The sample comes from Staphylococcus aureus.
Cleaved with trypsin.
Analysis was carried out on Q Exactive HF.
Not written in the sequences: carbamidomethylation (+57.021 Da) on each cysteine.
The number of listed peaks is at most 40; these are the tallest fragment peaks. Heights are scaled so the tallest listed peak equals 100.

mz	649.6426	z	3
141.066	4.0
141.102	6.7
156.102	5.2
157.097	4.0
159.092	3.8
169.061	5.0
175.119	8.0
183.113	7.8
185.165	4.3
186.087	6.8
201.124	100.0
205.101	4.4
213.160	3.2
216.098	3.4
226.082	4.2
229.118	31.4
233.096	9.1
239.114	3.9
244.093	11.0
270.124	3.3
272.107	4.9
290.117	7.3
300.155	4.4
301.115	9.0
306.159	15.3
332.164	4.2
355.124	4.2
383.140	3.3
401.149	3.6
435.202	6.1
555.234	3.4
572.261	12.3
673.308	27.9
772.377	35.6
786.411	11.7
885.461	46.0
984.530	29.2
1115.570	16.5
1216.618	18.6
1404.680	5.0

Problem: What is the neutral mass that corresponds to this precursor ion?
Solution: 1945.906 Da, the result of (m/z minus 1.00728) times 3.

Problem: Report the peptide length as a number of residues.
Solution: It has 17 residues.

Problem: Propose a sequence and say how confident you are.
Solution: DLANEGMTMVIVTHEMR
Confidence: 0.99

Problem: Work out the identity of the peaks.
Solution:
175.12 y1
185.17 internal VI-28
186.09 internal AN
201.12 a2
205.10 internal MT-28
213.16 internal VI
216.10 internal NE-28
226.08 internal NE-18
229.12 b2
233.10 internal MT
239.11 internal TH
244.09 internal NE
272.11 internal GMT-18
290.12 internal GMT
300.16 b3
301.12 internal NEG
306.16 y2
332.16 internal TMV
435.20 y3
555.23 y4-17
572.26 y4
673.31 y5
772.38 y6
885.46 y7
984.53 y8
1115.57 y9
1216.62 y10
1404.68 y12

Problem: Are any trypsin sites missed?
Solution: Count: 0.

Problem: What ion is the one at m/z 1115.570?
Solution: That's y9 at m/z 1115.570, in other words the last 9 residues (MVIVTHEMR), charge 1+.